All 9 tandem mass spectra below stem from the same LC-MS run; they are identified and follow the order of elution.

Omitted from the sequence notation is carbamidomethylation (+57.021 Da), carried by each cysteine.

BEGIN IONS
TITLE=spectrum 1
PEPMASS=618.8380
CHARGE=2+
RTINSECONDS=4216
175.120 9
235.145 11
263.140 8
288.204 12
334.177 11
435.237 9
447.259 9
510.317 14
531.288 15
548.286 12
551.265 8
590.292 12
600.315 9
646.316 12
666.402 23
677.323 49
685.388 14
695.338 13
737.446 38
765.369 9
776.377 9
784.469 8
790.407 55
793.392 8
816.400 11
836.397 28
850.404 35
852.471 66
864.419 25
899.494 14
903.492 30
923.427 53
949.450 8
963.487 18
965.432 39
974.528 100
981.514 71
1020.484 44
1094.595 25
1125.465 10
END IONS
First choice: YVALLSSSGPSR
Probability correct: 0.90
Mods: none | Chemical formula: C54H89N15O18 | Monoisotopic mass: 1235.6510 Da | Error: +8.4 ppm | Protein: Uncharacterized protein (TGRH88_039910, A0A7J6K0K5) | Protein's organism: Toxoplasma gondii | Order taken from the database: Y1-V2, S7-S11
Matched peaks: 175.120 -> y1, 235.145 -> a2, 263.140 -> b2, 334.177 -> b3, 447.259 -> b4, 590.292 -> y6, 677.323 -> y7, 790.407 -> y8, 903.492 -> y9, 974.528 -> y10

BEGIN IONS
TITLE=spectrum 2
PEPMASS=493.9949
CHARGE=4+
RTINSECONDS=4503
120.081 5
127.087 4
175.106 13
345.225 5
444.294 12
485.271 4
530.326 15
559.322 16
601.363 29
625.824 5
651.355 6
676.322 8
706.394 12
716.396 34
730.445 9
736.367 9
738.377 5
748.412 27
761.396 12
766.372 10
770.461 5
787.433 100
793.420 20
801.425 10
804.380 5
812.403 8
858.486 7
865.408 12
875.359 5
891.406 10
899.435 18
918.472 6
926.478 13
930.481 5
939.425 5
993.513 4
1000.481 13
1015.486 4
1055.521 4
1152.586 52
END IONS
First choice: NYHRPNNFHSFDVLGR
Probability correct: 0.90
Mods: none | Chemical formula: C88H125N29O24 | Monoisotopic mass: 1971.9452 Da | Error: +2.7 ppm | Order taken from the database: N1-F8, L14-R16
Matched peaks: 120.081 -> imm. F, 345.225 -> y3, 444.294 -> y4, 559.322 -> y5, 706.394 -> y6, 793.420 -> y7, 891.406 -> b15-NH3++, 930.481 -> y8

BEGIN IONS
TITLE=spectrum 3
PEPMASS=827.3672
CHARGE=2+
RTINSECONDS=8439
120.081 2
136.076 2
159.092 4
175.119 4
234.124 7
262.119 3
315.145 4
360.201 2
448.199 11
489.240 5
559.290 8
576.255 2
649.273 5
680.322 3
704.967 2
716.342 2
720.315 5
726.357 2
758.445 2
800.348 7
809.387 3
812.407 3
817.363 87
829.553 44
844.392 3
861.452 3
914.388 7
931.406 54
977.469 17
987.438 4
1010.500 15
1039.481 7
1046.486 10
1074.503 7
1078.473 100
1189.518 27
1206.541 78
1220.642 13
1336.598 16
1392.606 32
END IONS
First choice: NFWQFNPACEANR
Probability correct: 0.99
Mods: only the fixed ones | Chemical formula: C73H100N22O21S | Monoisotopic mass: 1652.7154 Da | Error: +2.7 ppm | Protein: Carrier superfamily protein (BN1205_003460, B6KH56) | Protein's organism: Toxoplasma gondii | Order taken from the database: N1-F2, A11-N12
Matched peaks: 120.081 -> imm. F, 159.092 -> imm. W, 175.119 -> y1, 234.124 -> a2, 262.119 -> b2, 315.145 -> int WQ, 360.201 -> y3, 448.199 -> b3, 489.240 -> y4, 576.255 -> b4, 649.273 -> y5, 720.315 -> y6, 817.363 -> y7, 914.388 -> y8-NH3, 931.406 -> y8, 987.438 -> b8-H2O, 1078.473 -> y9, 1189.518 -> y10-NH3, 1206.541 -> y10, 1392.606 -> y11

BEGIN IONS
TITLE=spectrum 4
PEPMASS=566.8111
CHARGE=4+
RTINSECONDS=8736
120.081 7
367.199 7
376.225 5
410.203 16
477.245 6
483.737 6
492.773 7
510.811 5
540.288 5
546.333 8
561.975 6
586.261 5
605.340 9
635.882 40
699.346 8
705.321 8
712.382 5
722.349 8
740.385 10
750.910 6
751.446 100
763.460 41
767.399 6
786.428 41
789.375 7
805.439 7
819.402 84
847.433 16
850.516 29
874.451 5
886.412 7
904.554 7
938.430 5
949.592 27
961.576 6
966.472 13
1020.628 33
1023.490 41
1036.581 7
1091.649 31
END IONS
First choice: GLVSIGEEESTAAAVVPHELKK
Probability correct: 0.90
Mods: none | Chemical formula: C99H166N26O34 | Monoisotopic mass: 2263.2060 Da | Error: +4.1 ppm | Order taken from the database: G1-A12, P17-H18, E19-K22
Matched peaks: 376.225 -> y6++, 477.245 -> int PHEL, 510.811 -> y9++, 546.333 -> y10++, 605.340 -> int PHELK, 751.446 -> y6, 767.399 -> b8-H2O, 850.516 -> y7, 874.451 -> b18++, 949.592 -> y8, 1020.628 -> y9, 1091.649 -> y10

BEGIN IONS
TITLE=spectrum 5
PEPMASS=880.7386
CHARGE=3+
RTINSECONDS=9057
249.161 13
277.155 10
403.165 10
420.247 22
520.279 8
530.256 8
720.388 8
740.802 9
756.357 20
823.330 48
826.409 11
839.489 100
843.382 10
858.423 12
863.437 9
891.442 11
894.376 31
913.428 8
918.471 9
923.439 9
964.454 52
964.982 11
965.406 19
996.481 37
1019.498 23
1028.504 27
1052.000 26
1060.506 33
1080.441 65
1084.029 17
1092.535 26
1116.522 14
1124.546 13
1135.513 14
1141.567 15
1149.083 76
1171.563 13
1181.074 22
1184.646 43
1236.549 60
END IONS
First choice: SQNLSPTELDTAFGVDAAGNCDTTR
Probability correct: 0.90
Mods: only the fixed ones | Chemical formula: C107H170N32O44S | Monoisotopic mass: 2639.1769 Da | Error: +6.4 ppm | Protein: SAG-related sequence SRS17B (BN1205_010660, B9PVA3) | Protein's organism: Toxoplasma gondii | Order taken from the database: S1-S5, P6-F13, G14-V15, G19-R25
Matched peaks: 403.165 -> y7-H2O++, 530.256 -> b5, 823.330 -> y7, 894.376 -> y8, 965.406 -> y9, 1080.441 -> y10, 1236.549 -> y12

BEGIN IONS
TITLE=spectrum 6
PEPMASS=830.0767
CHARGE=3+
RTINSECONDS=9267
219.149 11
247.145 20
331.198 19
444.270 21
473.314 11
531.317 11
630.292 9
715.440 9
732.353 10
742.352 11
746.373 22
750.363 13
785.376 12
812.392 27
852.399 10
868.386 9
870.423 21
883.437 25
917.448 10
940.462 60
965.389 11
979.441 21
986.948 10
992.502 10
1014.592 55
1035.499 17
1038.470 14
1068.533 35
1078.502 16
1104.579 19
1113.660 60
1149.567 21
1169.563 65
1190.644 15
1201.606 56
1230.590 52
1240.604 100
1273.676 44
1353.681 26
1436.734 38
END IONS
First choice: VFVLDEADVM(+15.99)IATQGHQDQSIR
Probability correct: 0.90
Mods: oxidation on M10 | Chemical formula: C106H170N30O37S | Monoisotopic mass: 2487.2064 Da | Error: +0.8 ppm | Order taken from the database: V1-F2, V3-M10, Q17-R22
Matched peaks: 219.149 -> a2, 247.145 -> b2, 742.352 -> y13-NH3++, 746.373 -> y6, 883.437 -> y7, 940.462 -> y8, 1068.533 -> y9, 1169.563 -> y10, 1230.590 -> b11-H2O, 1240.604 -> y11, 1353.681 -> y12
Another precursor seems to contribute: IAAQCVDALAISLPSK [z=2] - 331.198 -> y3, 531.317 -> y5, 715.440 -> y7, 1273.676 -> y12

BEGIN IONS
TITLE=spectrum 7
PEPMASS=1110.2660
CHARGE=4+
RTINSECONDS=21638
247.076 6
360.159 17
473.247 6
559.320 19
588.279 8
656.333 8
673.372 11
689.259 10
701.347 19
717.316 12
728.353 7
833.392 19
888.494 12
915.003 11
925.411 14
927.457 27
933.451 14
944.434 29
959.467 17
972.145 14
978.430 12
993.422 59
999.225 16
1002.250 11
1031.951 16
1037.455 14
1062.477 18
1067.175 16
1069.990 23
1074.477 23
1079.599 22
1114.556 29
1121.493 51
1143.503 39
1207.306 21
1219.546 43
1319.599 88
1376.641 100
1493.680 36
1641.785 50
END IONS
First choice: MDLIDLEDDTIDAQVLNSMAVTQEHFTSALQCCNPSSLR
Probability correct: 0.90
Mods: only the fixed ones | Chemical formula: C184H297N51O68S4 | Monoisotopic mass: 4437.0233 Da | Error: +2.6 ppm | Order taken from the database: M1-D2, E7-L16, N17-F26, T27-L30, P35-R39
Matched peaks: 247.076 -> b2, 360.159 -> b3, 473.247 -> b4, 559.320 -> y5, 588.279 -> b5, 656.333 -> y6-NH3, 673.372 -> y6, 701.347 -> b6, 833.392 -> y7, 993.422 -> y8, 1121.493 -> y9, 1143.503 -> b10-H2O, 1319.599 -> y23++, 1493.680 -> y13

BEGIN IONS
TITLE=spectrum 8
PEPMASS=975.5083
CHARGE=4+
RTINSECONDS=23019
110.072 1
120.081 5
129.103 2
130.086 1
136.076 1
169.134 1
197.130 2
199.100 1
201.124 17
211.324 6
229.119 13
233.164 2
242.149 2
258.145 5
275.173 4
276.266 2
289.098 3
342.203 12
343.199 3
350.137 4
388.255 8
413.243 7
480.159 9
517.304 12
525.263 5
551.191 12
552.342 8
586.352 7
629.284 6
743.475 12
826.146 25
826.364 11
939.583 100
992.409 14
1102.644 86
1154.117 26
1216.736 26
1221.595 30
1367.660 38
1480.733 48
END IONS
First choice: DIIACGFDPDKTFIFSDLSYIQHLYPVILEIQK
Probability correct: 0.90
Mods: only the fixed ones | Chemical formula: C183H276N40O52S | Monoisotopic mass: 3897.9903 Da | Error: +3.5 ppm | Order taken from the database: D1-I2, C5-L24, P26-V27, Q32-K33
Matched peaks: 110.072 -> imm. H, 120.081 -> imm. F, 129.103 -> y1-H2O, 130.086 -> y1-NH3, 136.076 -> imm. Y, 169.134 -> int PV-CO, 197.130 -> int PV, 201.124 -> a2, 229.119 -> b2, 242.149 -> int IQ, 258.145 -> y2-NH3, 275.173 -> y2, 289.098 -> int ACG, 342.203 -> b3, 350.137 -> int FSD, 388.255 -> y3, 413.243 -> b4, 480.159 -> int CGFD, 517.304 -> y4, 552.342 -> int PVILE, 743.475 -> y6, 939.583 -> y8, 1102.644 -> y9, 1480.733 -> b25++

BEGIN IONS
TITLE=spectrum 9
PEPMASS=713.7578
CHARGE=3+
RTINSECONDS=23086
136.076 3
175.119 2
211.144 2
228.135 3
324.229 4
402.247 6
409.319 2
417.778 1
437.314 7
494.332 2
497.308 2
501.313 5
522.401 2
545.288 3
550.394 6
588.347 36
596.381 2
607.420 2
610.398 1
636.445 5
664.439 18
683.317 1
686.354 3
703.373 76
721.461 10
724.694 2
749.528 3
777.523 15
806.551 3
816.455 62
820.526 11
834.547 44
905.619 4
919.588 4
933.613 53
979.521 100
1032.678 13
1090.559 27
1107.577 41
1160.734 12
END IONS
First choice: LPLLLGGIGVVQYIDSVVQR
Probability correct: 0.98
Mods: none | Chemical formula: C99H167N25O27 | Monoisotopic mass: 2138.2463 Da | Error: +2.4 ppm | Protein: Transmembrane protein (BN1205_084110, B9QE93) | Protein's organism: Toxoplasma gondii | Order taken from the database: L1-P2, V18-Q19
Matched peaks: 136.076 -> imm. Y, 175.119 -> y1, 211.144 -> b2, 228.135 -> int VQ, 324.229 -> b3, 402.247 -> y3, 409.319 -> a4, 437.314 -> b4, 494.332 -> int PLLLG, 501.313 -> y4, 522.401 -> a5, 545.288 -> y9-H2O++, 550.394 -> b5, 588.347 -> y5, 607.420 -> b6, 636.445 -> a7, 664.439 -> b7, 686.354 -> y6-NH3, 703.373 -> y6, 749.528 -> a8, 777.523 -> b8, 806.551 -> a9, 816.455 -> y7, 834.547 -> b9, 905.619 -> a10, 933.613 -> b10, 979.521 -> y8, 1032.678 -> b11, 1090.559 -> y9-NH3, 1107.577 -> y9, 1160.734 -> b12

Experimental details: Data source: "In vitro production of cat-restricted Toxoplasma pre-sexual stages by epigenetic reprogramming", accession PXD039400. The study covers Homo sapiens and Toxoplasma gondii RH. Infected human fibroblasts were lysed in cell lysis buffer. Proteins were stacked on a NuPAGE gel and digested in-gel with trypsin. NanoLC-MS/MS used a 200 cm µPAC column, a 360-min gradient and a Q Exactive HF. Sample details: strain: RH AP2XII-1 mAID / AP2XI-2 mAID; material: infected human foreskin fibroblast cells; genotype: AP2XII-1 and AP2XI-2 conditional double knockdown (auxin-inducible degron); treatment: indole-3-acetic acid (AP2 depletion); time: 48 h; medium: DMEM with 10% fetal bovine serum. Proteins were proteolysed with trypsin. The mass spectrometer used for acquisition was Q Exactive HF.